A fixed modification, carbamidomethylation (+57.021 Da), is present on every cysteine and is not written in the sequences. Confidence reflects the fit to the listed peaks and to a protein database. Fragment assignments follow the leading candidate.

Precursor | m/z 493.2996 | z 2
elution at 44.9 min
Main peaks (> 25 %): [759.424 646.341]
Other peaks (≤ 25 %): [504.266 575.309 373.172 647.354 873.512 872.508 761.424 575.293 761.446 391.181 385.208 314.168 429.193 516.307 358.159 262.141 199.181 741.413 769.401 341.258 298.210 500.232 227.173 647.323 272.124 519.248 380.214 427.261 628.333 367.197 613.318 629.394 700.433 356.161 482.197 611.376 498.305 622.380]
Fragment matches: y2 (262.141); y3 (391.181); y4 (504.266); y5 (575.309); y6 (646.341); y7 (759.424); y7++ (380.214); y8 (872.508); b2 (227.173); y3-H2O (373.172); y6-H2O (628.333); y7-H2O (741.413); a2 (199.181); int(LIA) (298.210); int(ALE) (314.168); int(LED) (358.159); int(AALE) (385.208); y8 M+1 (873.512)
Suggested sequence: LLIAALEDK, 99%
PTMs: none
Chemical formula: C45H80N10O14
Calculated monoisotopic mass: 984.5855 Da
Explained intensity: 78%
Bonds covered: 7 of 8
Neutral mass: 984.585 Da

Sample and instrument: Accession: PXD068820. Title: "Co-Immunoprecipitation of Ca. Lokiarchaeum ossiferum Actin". Organism of origin: Candidatus Lokiarchaeum ossiferum. Conditions of this sample: material: formaldehyde-crosslinked cell lysate; treatment: IgG beads (control); extract: immunoprecipitation, on-bead digest. Enzymatic digestion was performed using trypsin. MS used: timsTOF HT.